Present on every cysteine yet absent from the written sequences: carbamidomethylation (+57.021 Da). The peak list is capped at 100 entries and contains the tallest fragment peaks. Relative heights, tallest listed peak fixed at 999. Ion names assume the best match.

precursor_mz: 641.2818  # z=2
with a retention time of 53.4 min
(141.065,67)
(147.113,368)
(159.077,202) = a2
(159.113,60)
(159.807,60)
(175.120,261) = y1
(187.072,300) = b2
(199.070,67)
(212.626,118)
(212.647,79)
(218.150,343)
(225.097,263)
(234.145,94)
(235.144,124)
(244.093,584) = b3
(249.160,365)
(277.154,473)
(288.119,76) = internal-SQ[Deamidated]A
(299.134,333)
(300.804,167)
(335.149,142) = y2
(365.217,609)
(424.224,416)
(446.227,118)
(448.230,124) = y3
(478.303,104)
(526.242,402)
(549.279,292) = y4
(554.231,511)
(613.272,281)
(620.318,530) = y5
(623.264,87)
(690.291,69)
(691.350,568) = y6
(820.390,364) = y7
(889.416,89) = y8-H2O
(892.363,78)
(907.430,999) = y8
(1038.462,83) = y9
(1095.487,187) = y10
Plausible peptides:
* GEGMSQ[Deamidated]AATICR (secure)
Modified residues: deamidation on Q6
Bond coverage: 10 of 11
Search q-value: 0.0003
Source protein: Fumarylacetoacetase (Fah, P25093)
Species: Rattus norvegicus
Precursor neutral mass: 1280.549 Da
Residues the ladder does not order: G1-E2

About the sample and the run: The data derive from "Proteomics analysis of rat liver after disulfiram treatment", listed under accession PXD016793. The sample originates from Rattus norvegicus. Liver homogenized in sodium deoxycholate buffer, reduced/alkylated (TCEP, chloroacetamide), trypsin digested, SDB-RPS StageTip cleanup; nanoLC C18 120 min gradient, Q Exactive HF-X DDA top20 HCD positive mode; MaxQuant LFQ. Recorded for this sample: strain: Sprague-Dawley; material: liver; treatment: none (standard diet alone); dose: 0 mg/kg body weight; medium: standard diet; time: 12 weeks. The digestion used trypsin. The experiment used HCD for fragmentation.